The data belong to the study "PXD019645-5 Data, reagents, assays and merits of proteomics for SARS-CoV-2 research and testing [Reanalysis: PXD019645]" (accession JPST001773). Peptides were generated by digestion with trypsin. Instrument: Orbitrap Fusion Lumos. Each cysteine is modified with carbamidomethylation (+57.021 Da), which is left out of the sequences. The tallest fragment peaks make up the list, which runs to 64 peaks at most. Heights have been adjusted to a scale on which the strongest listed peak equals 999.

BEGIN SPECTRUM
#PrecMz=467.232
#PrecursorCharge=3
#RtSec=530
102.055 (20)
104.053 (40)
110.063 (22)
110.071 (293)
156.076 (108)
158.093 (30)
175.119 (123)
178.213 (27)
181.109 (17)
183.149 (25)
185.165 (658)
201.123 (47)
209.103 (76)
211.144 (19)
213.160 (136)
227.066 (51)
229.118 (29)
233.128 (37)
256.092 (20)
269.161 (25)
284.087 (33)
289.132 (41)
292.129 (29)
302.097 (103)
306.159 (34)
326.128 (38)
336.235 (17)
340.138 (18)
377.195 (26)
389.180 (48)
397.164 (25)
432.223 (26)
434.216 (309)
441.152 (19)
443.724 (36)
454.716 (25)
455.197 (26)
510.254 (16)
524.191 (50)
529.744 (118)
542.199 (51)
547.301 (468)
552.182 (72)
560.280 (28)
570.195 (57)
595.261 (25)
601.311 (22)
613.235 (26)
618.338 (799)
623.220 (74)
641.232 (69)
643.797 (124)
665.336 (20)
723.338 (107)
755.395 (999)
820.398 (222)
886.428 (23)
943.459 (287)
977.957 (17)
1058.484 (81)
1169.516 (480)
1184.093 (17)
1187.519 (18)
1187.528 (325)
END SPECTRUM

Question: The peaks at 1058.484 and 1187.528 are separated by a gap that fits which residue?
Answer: The spacing of 129.044 matches glutamate (E), whose residue mass is 129.043.

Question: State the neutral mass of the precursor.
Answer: First m/z − 1.00728, then × 3: 1398.674 Da.

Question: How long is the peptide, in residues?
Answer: A total of 13 residues.

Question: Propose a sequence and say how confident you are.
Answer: LVEDGMHALGAMR (confidence 99%)

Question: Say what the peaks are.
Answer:
102.06: E immonium
104.05: M immonium
110.07: H immonium
158.09: y1-NH3
175.12: y1
181.11: int HA-CO
185.17: a2
201.12: int VE-CO
209.10: int HA
213.16: b2
229.12: int VE
284.09: int EDG-H2O
289.13: y2-NH3
302.10: int EDG
306.16: y2
326.13: int GMH
377.20: y3
397.16: int GMHA
434.22: y4
441.15: int DGMH
443.72: y8++
529.74: y10++
547.30: y5
601.31: y6-NH3
618.34: y6
643.80: y12++
755.40: y7
886.43: y8
943.46: y9
1058.48: y10
1169.52: y11-H2O
1187.53: y11

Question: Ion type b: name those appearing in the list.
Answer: b2.

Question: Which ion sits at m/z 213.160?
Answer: Identity of m/z 213.160: b2 - the first 2 residues (LV), charge 1+.